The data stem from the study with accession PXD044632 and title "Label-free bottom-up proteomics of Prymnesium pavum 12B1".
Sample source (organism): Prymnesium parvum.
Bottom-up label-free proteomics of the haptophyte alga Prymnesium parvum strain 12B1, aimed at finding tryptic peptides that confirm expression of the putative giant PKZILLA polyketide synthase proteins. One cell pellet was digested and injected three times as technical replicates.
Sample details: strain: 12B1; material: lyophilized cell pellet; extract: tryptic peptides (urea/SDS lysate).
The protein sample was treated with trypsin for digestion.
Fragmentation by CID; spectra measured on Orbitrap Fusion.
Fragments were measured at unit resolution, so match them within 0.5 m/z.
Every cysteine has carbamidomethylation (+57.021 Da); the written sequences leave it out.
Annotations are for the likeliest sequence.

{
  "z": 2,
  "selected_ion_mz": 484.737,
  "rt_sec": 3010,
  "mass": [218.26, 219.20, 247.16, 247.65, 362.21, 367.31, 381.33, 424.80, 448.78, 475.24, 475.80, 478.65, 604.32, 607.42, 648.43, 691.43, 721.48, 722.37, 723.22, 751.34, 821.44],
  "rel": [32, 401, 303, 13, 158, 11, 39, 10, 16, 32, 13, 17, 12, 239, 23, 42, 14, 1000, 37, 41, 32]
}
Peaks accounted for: 218.26: y2 +AK, 607.42: y5 +PYE, 722.37: y6 +D, 821.44: y7 +V, 247.16: b2 +FV, 362.21: b3 +D, 751.34: b6 +PYE, 604.32: b5-H2O, 219.20: a2, 723.22: y6 M+1
First choice: FVDPYEAK (99%)
Theoretical neutral mass: 967.4651 Da | Matched intensity: 91% | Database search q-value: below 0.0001 | Protein: HP domain-containing protein (AB1Y20_017897, A0AB34JQ23) | Residues: 734-741 | Measured neutral mass: 967.459 Da | Order taken from the database: P4-E6, A7-K8